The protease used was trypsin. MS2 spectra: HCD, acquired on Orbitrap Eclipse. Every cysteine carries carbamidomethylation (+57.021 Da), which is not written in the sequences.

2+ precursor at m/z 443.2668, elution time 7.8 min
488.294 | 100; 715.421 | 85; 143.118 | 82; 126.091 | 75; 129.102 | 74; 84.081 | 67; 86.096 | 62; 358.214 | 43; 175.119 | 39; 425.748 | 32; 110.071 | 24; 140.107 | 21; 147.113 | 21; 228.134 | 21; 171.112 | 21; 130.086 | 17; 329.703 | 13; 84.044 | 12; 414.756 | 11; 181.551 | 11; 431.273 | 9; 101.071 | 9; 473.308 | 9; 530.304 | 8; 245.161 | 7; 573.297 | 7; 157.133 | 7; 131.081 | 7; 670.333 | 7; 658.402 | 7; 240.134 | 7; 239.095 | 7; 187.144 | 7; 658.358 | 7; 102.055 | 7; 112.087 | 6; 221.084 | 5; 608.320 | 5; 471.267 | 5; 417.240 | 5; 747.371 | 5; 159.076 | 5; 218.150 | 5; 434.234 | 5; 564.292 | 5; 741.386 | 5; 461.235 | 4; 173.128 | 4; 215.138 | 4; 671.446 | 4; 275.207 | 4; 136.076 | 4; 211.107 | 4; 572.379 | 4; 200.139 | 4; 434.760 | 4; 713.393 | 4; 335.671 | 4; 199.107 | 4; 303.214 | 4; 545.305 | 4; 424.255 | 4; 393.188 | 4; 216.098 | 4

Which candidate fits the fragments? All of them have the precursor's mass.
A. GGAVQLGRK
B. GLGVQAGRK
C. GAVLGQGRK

GLGVQAGRK, option B. A count of matched b and y ions gives 3 for A, 10 for B and 8 for C.

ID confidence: near certain
Ions assigned: 84.04 [imm. Q-NH3] | 84.08 [imm. K-NH3] | 86.10 [imm. L/I] | 101.07 [imm. Q] | 112.09 [imm. R-NH3] | 129.10 [y(1)-H2O] | 130.09 [y(1)-NH3] | 143.12 [a(2)] | 147.11 [y(1)] | 171.11 [b(2)] | 200.14 [a(3)] | 228.13 [b(3)] | 303.21 [y(2)] | 329.70 [y(6)²⁺] | 358.21 [y(7)²⁺] | 414.76 [y(8)²⁺] | 431.27 [y(4)] | 658.40 [y(6)] | 715.42 [y(7)]